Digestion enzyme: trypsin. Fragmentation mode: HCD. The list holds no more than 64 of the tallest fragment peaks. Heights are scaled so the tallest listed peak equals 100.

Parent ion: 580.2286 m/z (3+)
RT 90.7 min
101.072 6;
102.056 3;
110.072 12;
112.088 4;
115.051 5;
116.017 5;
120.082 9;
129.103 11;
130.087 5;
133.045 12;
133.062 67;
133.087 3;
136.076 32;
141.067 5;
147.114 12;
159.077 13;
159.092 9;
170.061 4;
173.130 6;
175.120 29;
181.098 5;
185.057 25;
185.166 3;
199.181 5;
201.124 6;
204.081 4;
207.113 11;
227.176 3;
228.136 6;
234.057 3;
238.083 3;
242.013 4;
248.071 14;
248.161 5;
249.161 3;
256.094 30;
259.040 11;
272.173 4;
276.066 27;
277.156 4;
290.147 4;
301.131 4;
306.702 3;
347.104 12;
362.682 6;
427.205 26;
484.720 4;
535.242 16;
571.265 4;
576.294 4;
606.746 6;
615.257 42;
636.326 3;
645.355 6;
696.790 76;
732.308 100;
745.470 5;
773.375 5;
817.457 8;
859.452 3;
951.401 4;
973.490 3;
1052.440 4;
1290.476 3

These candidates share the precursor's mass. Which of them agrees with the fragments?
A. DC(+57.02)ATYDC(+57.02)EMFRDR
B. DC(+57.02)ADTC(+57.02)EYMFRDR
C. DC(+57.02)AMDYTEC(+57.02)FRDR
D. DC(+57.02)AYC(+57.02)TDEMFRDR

The peptide is DC(+57.02)AYC(+57.02)TDEMFRDR (D). Counting the matched b and y ions gives 8 for A, 7 for B, 6 for C and 11 for D.

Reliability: 99%
Assigned peaks:
y1	175.120
y2	290.147
y5(2+)	362.682
y6(2+)	427.205
y7(2+)	484.720
y8(2+)	535.242
y9(2+)	615.257
y10(2+)	696.790
y11(2+)	732.308
b2	276.066
b3	347.104
y4-NH3	576.294
y7-NH3	951.401
y8-NH3	1052.440
y9-NH3(2+)	606.746
a2	248.071
immonium E	102.056
immonium R-NH3	112.088
immonium F	120.082
immonium C(cam)	133.045
immonium Y	136.076